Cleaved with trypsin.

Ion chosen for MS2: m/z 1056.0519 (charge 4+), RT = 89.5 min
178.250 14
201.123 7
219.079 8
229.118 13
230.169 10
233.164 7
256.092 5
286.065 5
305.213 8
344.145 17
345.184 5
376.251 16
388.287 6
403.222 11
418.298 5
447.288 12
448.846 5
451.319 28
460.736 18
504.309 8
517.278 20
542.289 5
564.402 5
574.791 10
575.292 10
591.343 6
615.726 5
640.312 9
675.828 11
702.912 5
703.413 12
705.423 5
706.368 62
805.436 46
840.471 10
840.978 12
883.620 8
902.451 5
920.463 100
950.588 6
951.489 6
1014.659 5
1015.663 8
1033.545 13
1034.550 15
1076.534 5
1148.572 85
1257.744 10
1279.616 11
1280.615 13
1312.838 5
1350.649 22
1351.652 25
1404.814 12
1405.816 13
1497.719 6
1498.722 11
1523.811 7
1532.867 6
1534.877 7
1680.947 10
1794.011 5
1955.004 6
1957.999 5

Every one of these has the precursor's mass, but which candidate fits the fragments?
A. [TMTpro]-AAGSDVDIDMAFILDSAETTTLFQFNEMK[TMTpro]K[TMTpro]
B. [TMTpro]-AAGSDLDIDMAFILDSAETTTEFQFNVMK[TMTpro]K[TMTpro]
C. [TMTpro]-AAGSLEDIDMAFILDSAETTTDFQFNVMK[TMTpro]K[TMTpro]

A, [TMTpro]-AAGSDVDIDMAFILDSAETTTLFQFNEMK[TMTpro]K[TMTpro]. Count of matched b and y ions: 20 for A, 8 for B and 7 for C.

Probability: 0.99
Interpreted peaks:
201.123,internal-DI-CO
229.118,internal-DI
305.213,whole tag
344.145,internal-DID
376.251,b1
447.288,b2
451.319,y1
504.309,b3
591.343,b4
702.912,y6^2
706.368,b5
805.436,b6
840.471,y8^2
840.978,y8^2+i
883.620,y2
902.451,b7-H2O
920.463,b7
1014.659,y3
1033.545,b8
1034.550,b8+i
1148.572,b9
1257.744,y5
1279.616,b10
1280.615,b10+i
1350.649,b11
1351.652,b11+i
1404.814,y6
1405.816,y6+i
1497.719,b12
1532.867,y7